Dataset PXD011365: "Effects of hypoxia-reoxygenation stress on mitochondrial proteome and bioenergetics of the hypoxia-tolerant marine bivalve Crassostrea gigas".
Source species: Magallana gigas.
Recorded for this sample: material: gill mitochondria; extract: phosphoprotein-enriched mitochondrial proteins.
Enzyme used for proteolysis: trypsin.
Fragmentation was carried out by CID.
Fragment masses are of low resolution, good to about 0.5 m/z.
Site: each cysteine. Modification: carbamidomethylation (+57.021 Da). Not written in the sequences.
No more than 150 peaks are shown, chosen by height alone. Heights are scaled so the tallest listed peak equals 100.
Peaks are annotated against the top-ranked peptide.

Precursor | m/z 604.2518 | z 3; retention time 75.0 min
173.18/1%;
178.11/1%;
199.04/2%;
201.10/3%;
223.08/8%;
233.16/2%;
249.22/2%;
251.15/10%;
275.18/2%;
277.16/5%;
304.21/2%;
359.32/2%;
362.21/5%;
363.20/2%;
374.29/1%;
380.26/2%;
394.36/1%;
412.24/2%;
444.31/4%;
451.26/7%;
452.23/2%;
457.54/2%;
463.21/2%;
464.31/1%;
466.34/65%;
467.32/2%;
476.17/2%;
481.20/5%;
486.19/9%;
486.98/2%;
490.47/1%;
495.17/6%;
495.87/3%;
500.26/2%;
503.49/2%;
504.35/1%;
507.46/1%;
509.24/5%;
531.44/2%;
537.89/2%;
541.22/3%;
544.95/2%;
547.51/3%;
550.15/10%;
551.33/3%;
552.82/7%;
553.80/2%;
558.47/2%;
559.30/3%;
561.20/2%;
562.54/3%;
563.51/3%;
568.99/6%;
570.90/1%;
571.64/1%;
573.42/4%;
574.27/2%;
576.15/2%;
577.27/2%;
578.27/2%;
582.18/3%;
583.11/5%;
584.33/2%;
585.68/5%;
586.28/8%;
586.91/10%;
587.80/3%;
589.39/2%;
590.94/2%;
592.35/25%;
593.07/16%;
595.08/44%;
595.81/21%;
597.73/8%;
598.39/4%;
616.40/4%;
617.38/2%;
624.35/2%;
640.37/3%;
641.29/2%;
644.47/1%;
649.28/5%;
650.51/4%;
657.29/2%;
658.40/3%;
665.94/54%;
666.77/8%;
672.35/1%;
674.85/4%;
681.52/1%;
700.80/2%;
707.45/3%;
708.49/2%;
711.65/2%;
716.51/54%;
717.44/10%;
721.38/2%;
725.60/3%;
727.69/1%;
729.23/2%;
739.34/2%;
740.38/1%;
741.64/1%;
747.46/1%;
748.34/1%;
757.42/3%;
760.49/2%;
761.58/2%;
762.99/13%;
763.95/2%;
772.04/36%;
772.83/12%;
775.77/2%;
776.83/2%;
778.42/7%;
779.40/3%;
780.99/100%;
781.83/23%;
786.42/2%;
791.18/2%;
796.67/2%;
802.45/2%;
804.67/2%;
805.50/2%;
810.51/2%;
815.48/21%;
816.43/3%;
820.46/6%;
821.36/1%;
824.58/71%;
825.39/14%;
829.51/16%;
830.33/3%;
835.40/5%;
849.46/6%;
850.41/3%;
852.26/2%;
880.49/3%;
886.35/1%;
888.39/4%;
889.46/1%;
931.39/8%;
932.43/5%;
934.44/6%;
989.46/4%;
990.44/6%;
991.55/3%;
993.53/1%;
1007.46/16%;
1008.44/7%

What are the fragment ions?
251.15,b2+
481.20,b4+
486.19,y7-H2O++
550.15,y13+++ or a5+
578.27,b5+
592.35,y4+
665.94,y10++
716.51,y11++
721.38,y5+
772.04,y12-H2O++
780.99,y12++
815.48,y13-H2O++
824.58,y13++
989.46,y7+

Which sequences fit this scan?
{"YSETPEDHMECVWK": "very high"}